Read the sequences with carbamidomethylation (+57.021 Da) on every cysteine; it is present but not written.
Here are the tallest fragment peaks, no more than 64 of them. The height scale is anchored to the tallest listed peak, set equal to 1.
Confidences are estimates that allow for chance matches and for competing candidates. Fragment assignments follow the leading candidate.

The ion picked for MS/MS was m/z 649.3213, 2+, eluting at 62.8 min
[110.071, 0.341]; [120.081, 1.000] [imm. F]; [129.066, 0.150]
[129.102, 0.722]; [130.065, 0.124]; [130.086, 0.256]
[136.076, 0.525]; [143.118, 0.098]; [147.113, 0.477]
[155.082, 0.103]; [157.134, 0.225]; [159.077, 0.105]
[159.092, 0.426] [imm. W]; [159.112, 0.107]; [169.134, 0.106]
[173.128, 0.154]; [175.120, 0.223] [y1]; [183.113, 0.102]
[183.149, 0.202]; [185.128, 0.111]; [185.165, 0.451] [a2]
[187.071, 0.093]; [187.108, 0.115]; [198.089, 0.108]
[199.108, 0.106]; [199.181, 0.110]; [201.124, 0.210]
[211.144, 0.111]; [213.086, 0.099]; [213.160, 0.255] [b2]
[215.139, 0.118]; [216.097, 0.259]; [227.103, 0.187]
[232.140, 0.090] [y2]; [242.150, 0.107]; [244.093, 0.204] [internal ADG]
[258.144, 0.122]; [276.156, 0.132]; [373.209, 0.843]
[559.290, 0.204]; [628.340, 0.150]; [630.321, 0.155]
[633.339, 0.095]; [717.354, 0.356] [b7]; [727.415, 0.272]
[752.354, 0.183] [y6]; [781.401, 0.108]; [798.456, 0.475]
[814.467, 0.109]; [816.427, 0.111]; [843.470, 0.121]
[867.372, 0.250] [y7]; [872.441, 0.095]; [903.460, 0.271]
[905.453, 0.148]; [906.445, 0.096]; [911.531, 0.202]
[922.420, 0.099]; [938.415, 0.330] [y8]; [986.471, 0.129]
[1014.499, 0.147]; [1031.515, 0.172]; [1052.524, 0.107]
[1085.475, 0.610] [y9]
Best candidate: IVFADGNFW(+15.99)GR, probability 70%; something else, probability 30%

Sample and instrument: Species listed for the study: Homo sapiens and Mus musculus. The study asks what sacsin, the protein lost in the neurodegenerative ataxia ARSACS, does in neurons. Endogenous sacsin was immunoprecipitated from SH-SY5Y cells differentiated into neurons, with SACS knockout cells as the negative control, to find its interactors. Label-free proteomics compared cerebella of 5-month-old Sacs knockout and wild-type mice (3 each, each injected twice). Conditions of this sample: strain: C57BL/6; material: cerebellum; genotype: wild type; extract: whole tissue lysate (8 M urea); method: Orbitrap Exploris 480. Protease used: trypsin. Fragmentation | HCD.